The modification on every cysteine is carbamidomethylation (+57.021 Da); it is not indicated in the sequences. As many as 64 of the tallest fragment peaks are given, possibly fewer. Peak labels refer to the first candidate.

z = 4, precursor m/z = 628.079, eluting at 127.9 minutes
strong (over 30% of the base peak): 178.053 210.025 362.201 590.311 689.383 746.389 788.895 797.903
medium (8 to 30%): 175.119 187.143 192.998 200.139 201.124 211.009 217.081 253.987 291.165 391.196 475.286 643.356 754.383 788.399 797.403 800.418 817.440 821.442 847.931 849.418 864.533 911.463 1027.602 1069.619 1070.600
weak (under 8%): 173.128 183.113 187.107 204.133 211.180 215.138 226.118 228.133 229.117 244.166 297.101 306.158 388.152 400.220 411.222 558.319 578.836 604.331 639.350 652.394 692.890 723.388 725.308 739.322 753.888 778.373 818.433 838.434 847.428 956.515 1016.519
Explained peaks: {"689.383": "y7", "746.389": "b6", "797.903": "b14 2+ isotope", "788.895": "b14-NH3 2+", "590.311": "y6", "362.201": "y4", "800.418": "y8-NH3", "797.403": "b14 2+", "201.124": "int DI-CO", "817.440": "y8", "475.286": "y5", "788.399": "b22 3+", "291.165": "y3", "200.139": "int VQ-CO", "187.143": "a2", "753.888": "b13 2+", "187.107": "y2-NH3", "229.117": "int DI", "400.220": "y8-H2O 2+", "204.133": "y2", "228.133": "int VQ", "639.350": "b11 2+", "215.138": "b2", "956.515": "b8"}
Best hit: TIRYPDPLIHANDSVQVDIASGK
Confidence: 99%
PTMs: none
Formula: C110H177N31O36
Backbone bonds with an ion: 14 of 22
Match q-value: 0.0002
Protein match: Small ribosomal subunit protein eS4 (RpS4, P41042)
Organism: Drosophila melanogaster

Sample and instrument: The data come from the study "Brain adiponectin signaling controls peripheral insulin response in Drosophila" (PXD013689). Source species: Drosophila melanogaster. The sample: material: whole larvae lysate; extract: anti-Myc immunoprecipitation. Protease used: trypsin. Instrument | Q Exactive.